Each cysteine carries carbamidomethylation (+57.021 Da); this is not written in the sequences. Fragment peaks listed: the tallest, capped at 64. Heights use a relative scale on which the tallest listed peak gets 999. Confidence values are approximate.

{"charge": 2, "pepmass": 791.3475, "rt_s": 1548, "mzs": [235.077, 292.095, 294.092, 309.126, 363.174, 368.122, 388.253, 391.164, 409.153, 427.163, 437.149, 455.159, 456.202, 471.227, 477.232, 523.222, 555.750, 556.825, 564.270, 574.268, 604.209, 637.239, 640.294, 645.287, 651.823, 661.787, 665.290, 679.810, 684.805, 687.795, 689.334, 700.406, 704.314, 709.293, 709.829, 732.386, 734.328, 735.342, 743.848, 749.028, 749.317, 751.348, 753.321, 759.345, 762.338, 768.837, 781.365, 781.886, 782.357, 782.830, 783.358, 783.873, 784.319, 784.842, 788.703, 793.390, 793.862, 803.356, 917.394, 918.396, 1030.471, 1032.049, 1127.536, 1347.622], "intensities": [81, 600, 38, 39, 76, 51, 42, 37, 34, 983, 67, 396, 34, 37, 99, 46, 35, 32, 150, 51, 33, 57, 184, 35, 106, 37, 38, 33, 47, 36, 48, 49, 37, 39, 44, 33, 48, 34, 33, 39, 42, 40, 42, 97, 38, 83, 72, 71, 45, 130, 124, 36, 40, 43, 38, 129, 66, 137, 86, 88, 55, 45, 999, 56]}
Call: SM(+15.99)GYPLNYYDNTK (confident)
Mods: oxidation on M2
Explained intensity: 65%
Bond coverage: 8 of 12
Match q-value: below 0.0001
Precursor neutral mass: 1580.680 Da
Residues whose order the peaks leave open: S1-M2, D10-K13
Assigned peaks: 235.077 b2, 292.095 b3, 427.163 a4, 437.149 b4-H2O, 455.159 b4, 477.232 y4, 555.750 y9-NH3++, 564.270 y9++, 640.294 y5, 665.290 b6, 759.345 precursor-CH4SO++, 782.830 precursor-NH3++, 803.356 y6, 917.394 y7, 918.396 y7 iso1, 1030.471 y8, 1127.536 y9, 1347.622 y11

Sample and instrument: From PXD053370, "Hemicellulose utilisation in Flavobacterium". Sample: Flavobacterium sp. F52. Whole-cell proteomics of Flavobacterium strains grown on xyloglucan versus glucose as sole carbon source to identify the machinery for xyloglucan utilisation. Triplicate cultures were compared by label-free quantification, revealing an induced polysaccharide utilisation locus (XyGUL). Cultures harvested at mid-late growth, lysed by boiling in LDS buffer, single SDS-PAGE gel band excised, reduced/alkylated, trypsin digested; nanoLC-ESI-MS/MS on Orbitrap Fusion, 60 min gradient, 25 cm column; MaxQuant LFQ. Sample conditions: strain: DSM2064 (UW101); material: whole cells; medium: minimal A medium with xyloglucan. Digestion protease: trypsin. Acquisition instrument: Orbitrap Fusion.